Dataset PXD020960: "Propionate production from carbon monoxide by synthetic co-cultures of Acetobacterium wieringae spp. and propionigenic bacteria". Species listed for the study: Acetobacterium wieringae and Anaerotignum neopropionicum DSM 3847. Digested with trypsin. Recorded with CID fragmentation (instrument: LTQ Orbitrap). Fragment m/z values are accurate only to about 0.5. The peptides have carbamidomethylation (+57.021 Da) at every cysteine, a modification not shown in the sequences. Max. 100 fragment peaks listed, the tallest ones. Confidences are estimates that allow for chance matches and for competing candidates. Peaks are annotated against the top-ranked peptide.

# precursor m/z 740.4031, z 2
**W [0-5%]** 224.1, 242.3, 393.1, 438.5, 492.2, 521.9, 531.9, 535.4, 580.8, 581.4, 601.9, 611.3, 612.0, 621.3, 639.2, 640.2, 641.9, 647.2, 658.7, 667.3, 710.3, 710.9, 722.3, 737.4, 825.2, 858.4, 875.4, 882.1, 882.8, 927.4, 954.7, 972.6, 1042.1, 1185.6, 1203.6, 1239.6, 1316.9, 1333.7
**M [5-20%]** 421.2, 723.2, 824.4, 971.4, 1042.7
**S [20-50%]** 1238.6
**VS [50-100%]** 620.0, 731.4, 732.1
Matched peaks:
m/z 581.4: y5
m/z 710.3: y6
m/z 824.4: y7
m/z 971.4: y8
m/z 1042.7: y9
m/z 1238.6: y11
m/z 620.0: y11++
m/z 421.2: b4-NH3
m/z 492.2: b5-NH3
m/z 639.2: b6-NH3
m/z 1203.6: b11-NH3
m/z 1316.9: b12-NH3
m/z 731.4: precursor-H2O++
m/z 640.2: b6-NH3 13C
m/z 972.6: y8 13C
m/z 1239.6: y11 13C
Peptide candidates:
1) QLPVAFNEPSHIK (0.99)
PTMs: none
Precursor error: +2.4 ppm
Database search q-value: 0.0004
Taxon: Acetobacterium wieringae
Observed mass: 1478.792 Da